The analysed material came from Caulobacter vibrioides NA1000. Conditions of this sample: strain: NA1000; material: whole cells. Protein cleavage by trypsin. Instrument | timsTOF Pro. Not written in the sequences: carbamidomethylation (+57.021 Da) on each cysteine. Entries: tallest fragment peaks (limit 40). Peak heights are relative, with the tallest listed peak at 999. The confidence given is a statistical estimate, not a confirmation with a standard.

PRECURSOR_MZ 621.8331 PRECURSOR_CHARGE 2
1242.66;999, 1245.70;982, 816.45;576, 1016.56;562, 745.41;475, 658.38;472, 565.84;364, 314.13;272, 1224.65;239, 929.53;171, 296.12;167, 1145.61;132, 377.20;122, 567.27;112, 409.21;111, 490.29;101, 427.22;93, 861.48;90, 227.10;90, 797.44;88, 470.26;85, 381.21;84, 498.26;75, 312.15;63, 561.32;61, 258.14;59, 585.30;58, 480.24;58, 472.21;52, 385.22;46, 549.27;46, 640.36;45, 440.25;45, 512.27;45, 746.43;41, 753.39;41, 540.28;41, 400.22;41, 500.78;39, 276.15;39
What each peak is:
- y2+, 276.15
- y3+, 377.20
- y4+, 490.29
- y5+, 561.32
- y6+, 658.38
- y7+, 745.41
- y8+, 816.45
- y9+, 929.53
- y10+, 1016.56
- y11+, 1145.61
- b2+, 227.10
- b3+, 314.13
- b4+, 427.22
- b5+, 498.26
- b8+, 753.39
- y2-H2O+, 258.14
- y6-H2O+, 640.36
- b3-H2O+, 296.12
- b4-H2O+, 409.21
- b5-H2O+, 480.24
- b6-H2O+, 567.27
- a5+, 470.26
- parent+, 1242.66
- internal PALTE, 512.27
Call: PESIASPALTEK (99%)
Modifications: none
Calculated monoisotopic mass: 1241.6503 Da
Error: +1.1 ppm
Bond coverage: 10 of 11
From protein: Cytochrome b (CCNA_00506, A0A0H3C607)
Residues: 413-424
Peptide ends: one end was not made by the enzyme
Residues whose order the peaks leave open: E11-K12